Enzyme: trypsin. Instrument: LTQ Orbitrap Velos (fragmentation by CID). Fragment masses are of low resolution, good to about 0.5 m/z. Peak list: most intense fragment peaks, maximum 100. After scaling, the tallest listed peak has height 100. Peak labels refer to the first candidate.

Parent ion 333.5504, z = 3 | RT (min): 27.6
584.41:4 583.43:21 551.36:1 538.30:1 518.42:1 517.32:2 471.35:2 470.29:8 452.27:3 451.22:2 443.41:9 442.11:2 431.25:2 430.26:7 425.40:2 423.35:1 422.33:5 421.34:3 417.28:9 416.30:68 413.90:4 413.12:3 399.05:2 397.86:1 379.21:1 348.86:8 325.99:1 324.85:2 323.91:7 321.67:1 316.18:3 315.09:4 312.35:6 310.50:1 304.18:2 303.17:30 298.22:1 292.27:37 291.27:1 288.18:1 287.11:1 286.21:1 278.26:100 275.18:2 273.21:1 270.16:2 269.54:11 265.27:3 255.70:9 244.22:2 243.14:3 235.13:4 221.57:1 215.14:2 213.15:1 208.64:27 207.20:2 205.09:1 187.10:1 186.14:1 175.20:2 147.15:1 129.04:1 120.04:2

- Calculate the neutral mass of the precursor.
  From (m/z − 1.00728) × 3 we get 997.629 Da.

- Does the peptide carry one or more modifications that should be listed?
  No.

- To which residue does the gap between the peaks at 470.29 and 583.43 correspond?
  The spacing comes out at 113.14. That corresponds to leucine or isoleucine (L/I), residue mass 113.08.

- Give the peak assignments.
  - 303.17: y2
- 416.30: y3
- 208.64: y3^2
- 265.27: y4^2
- 443.41: y7^2
- 470.29: b4
- 583.43: b5
- 292.27: b5^2
- 348.86: b6^2
- 417.28: y3 iso1
- 471.35: b4 iso1
- 584.41: b5 iso1

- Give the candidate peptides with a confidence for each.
  #1 IKDLIIQR (very high)

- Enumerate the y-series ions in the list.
  y2, y3, y4 and y7.